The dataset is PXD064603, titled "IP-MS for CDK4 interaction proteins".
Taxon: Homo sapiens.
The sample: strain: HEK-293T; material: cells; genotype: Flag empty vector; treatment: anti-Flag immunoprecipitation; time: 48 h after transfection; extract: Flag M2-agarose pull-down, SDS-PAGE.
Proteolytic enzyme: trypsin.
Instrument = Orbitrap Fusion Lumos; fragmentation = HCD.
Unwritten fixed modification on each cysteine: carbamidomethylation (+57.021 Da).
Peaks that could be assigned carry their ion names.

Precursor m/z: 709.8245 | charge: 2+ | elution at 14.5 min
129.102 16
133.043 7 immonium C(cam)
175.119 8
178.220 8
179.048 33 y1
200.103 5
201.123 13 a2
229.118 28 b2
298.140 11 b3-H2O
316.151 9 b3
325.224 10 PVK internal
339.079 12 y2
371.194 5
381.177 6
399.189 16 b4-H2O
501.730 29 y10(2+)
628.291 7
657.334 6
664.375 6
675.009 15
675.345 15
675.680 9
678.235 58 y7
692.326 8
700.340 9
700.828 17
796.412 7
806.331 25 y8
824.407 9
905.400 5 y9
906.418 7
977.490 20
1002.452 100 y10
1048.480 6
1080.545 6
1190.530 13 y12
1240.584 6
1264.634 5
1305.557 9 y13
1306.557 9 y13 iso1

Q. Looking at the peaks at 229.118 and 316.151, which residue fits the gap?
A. The interval measures 87.033 and matches serine (S), residue mass 87.032.

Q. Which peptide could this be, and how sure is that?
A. IDSTPVKPAGGGCC
Confidence: 0.99